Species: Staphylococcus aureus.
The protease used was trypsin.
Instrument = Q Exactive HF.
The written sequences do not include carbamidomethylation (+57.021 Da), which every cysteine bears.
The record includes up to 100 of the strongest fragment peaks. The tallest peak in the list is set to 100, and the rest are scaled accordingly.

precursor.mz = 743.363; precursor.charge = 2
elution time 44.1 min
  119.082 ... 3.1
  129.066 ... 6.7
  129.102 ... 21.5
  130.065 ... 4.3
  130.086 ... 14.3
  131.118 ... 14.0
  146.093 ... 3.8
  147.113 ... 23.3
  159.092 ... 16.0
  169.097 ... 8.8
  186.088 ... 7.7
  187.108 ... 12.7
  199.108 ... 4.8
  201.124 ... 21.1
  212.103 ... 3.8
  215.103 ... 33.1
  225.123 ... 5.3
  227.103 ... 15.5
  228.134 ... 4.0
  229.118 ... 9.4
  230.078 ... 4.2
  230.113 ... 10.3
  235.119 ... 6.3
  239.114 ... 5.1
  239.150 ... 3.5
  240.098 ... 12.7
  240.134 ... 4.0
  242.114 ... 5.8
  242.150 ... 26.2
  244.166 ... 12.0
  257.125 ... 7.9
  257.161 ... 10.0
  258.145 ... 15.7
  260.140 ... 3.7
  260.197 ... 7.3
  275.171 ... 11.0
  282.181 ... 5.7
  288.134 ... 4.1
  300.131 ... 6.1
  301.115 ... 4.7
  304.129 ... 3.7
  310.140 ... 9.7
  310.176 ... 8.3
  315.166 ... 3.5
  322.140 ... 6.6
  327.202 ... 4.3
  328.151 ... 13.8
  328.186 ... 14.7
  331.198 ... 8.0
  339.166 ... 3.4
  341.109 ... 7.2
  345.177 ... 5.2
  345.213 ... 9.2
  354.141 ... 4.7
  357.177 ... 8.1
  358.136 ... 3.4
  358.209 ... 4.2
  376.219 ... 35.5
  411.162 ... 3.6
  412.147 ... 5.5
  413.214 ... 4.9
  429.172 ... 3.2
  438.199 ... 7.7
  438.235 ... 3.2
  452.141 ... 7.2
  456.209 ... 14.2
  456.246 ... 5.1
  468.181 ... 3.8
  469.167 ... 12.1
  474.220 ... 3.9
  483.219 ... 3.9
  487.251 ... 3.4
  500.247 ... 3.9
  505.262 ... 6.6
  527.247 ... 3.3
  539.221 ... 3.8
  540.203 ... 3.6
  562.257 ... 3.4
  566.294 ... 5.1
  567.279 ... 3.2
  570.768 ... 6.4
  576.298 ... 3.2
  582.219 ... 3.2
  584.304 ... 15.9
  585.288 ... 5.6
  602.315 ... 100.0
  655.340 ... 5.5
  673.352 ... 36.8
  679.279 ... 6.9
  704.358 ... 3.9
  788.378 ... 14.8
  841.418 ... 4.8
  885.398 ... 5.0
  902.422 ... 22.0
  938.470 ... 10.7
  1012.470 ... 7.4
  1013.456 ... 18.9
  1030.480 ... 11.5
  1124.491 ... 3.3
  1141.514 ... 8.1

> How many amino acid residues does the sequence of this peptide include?
The peptide has 13 residues.

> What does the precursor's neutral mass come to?
In daltons, 1484.711, from (m/z − 1.00728) × 2.

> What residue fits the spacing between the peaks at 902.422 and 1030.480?
Between the peaks lies a gap of 128.058, matching glutamine (Q), for which the residue mass is 128.059.

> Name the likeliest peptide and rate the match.
#1 VDLQQNDAPETQK (confidence 99%)

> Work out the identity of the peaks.
129.102 (y1-H2O) | 130.086 (y1-NH3) | 147.113 (y1) | 169.097 (int(AP)) | 187.108 (a2) | 199.108 (int(PE-CO)) | 201.124 (int(DL-CO)) | 212.103 (int(TQ-H2O)) | 215.103 (b2) | 227.103 (int(PE)) | 229.118 (int(DL)) | 230.078 (int(ND)) | 230.113 (int(TQ)) | 242.150 (int(LQ)) | 257.125 (int(QQ)) | 257.161 (y2-H2O) | 258.145 (y2-NH3) | 275.171 (y2) | 301.115 (int(NDA)) | 310.140 (int(PET-H2O)) | 310.176 (b3-H2O) | 328.151 (int(PET)) | 328.186 (b3) | 357.177 (int(DLQ)) | 358.136 (int(QND)) | 358.209 (y3-H2O) | 376.219 (y3) | 429.172 (int(QNDA)) | 438.235 (b4-H2O) | 456.209 (int(PETQ)) | 456.246 (b4) | 487.251 (y4-H2O) | 505.262 (y4) | 566.294 (b5-H2O) | 567.279 (b5-NH3) | 570.768 (y10-H2O^2) | 584.304 (b5) | 585.288 (y5-NH3) | 602.315 (y5) | 655.340 (y6-H2O) | 673.352 (y6) | 788.378 (y7) | 885.398 (y8-NH3) | 902.422 (y8) | 1012.470 (y9-H2O) | 1013.456 (y9-NH3) | 1030.480 (y9) | 1141.514 (y10-NH3)